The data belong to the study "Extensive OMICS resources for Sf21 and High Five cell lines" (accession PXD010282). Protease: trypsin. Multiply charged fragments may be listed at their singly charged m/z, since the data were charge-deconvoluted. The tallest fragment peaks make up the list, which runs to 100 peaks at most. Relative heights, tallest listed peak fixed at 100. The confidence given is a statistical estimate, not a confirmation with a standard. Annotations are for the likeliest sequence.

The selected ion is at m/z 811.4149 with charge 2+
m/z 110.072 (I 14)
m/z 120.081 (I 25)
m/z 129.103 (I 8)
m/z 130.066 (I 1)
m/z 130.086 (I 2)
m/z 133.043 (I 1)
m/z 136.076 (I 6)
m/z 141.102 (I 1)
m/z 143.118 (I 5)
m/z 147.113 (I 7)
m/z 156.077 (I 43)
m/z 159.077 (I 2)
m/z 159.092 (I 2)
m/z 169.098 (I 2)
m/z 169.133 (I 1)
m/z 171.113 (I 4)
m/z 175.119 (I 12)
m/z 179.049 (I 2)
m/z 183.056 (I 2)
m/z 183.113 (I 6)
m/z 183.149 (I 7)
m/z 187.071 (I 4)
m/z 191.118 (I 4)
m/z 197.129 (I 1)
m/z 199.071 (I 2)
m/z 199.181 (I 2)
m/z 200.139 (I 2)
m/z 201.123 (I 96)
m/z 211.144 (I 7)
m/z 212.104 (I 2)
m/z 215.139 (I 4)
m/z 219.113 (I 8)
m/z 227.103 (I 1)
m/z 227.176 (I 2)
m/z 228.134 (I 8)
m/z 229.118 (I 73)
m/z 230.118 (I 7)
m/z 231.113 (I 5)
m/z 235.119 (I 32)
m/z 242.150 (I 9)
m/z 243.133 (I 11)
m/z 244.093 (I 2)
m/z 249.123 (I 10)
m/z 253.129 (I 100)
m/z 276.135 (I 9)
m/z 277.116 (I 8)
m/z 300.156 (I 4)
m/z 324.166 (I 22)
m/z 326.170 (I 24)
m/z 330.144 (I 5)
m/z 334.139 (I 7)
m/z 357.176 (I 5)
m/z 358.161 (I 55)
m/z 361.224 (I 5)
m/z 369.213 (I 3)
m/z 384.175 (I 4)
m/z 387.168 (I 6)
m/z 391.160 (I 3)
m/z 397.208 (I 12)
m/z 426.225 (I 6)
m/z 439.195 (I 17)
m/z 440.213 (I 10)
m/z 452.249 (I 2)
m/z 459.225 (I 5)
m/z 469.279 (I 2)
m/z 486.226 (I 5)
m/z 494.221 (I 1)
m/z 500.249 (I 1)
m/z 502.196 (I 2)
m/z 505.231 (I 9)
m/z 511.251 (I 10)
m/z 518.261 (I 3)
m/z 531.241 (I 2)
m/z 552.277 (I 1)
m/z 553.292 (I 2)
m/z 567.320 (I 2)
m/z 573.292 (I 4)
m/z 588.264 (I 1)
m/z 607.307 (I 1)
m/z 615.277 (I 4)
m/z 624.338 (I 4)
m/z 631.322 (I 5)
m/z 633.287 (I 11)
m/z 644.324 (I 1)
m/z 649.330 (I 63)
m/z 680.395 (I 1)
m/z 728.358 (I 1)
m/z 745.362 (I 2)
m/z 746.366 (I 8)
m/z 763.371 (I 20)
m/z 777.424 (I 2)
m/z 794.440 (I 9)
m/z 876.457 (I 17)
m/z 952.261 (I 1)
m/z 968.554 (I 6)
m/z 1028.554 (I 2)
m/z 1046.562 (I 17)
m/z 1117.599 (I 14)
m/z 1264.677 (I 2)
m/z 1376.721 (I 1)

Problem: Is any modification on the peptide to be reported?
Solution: None.

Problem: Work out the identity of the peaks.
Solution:
110.072 → Imm-H
120.081 → Imm-F
141.102 → int(AP-CO)
143.118 → int(GL-CO)
156.077 → y(1)
159.077 → int(DA-CO)
169.098 → int(AP)
171.113 → int(GL)
183.149 → int(PL-CO)
187.071 → int(DA)
191.118 → int(FA-CO)
199.181 → int(LL-CO)
200.139 → int(LN-CO)
201.123 → a(2)
211.144 → int(PL)
212.104 → int(NP)
215.139 → int(LE-CO)
219.113 → int(FA)
227.176 → int(LL)
228.134 → int(LN)
229.118 → b(2)
235.119 → y(2)-H2O
242.150 → int(AGL)
243.133 → int(LE)
249.123 → int(EF-CO)
253.129 → y(2)
276.135 → int(FAG)
277.116 → int(EF)
300.156 → int(LDA)
324.166 → y(3)
326.170 → int(PLD)
358.161 → b(3)
397.208 → int(PLDA)
439.195 → y(4)
440.213 → int(NPLD)
505.231 → b(4)
552.277 → y(5)
615.277 → b(6)-H2O
631.322 → y(6)-H2O
633.287 → b(6)
649.330 → y(6)
728.358 → b(7)-H2O
745.362 → y(7)-H2O
746.366 → b(7)
763.371 → y(7)
876.457 → y(8)
1028.554 → y(10)-H2O
1046.562 → y(10)
1117.599 → y(11)
1264.677 → y(12)

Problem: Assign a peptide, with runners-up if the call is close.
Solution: DLEFAGLLNPLDAPH (very high, 99%)

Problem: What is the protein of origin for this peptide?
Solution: Methyltransferase C9orf114 (LOC118268172, A0A9R0D338, Spodoptera frugiperda), residues 159 to 173 (other genes whose proteins hold it: 2).

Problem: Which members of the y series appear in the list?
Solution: y1, y2, y3, y4, y5, y6, y7, y8, y10, y11 and y12.

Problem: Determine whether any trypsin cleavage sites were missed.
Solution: Missed cleavages: none.